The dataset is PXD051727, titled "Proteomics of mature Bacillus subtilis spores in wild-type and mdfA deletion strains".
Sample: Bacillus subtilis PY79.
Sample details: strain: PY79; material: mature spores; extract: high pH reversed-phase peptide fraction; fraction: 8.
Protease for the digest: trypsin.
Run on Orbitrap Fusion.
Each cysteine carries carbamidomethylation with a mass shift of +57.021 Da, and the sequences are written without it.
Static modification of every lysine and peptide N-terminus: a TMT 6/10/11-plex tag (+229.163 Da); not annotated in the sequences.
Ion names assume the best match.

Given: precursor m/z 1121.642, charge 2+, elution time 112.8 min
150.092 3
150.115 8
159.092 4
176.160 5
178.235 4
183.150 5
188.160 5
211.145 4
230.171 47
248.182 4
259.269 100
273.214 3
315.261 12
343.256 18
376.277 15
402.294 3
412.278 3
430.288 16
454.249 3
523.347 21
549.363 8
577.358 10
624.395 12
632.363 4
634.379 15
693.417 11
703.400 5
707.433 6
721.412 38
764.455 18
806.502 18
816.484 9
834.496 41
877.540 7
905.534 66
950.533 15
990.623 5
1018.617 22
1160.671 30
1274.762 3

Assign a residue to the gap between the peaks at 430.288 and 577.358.
For a gap of 147.070, the match is phenylalanine (F), with residue mass 147.068.

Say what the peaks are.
[(905.534, "b7"), (230.171, "tag ion"), (834.496, "b6"), (721.412, "b5"), (1160.671, "y8-CH4SO"), (1018.617, "b8"), (523.347, "y2"), (343.256, "b1"), (806.502, "a6"), (764.455, "y5-CH4SO"), (430.288, "b2"), (376.277, "y1"), (634.379, "b4"), (950.533, "y6-CH4SO"), (315.261, "a1"), (624.395, "y3"), (693.417, "a5"), (577.358, "b3"), (816.484, "b6-H2O"), (549.363, "a3"), (877.540, "a7"), (707.433, "y4-CH4SO"), (703.400, "b5-H2O"), (990.623, "a8"), (183.150, "internal-IP-CO"), (211.145, "internal-IP"), (159.092, "imm W"), (402.294, "a2"), (412.278, "b2-H2O"), (454.249, "internal-PIWG")]

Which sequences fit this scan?
LSFGSLAIPIWGM[+15.9949]TFK
Assignment confidence: 99%

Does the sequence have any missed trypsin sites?
Missed cleavages: none.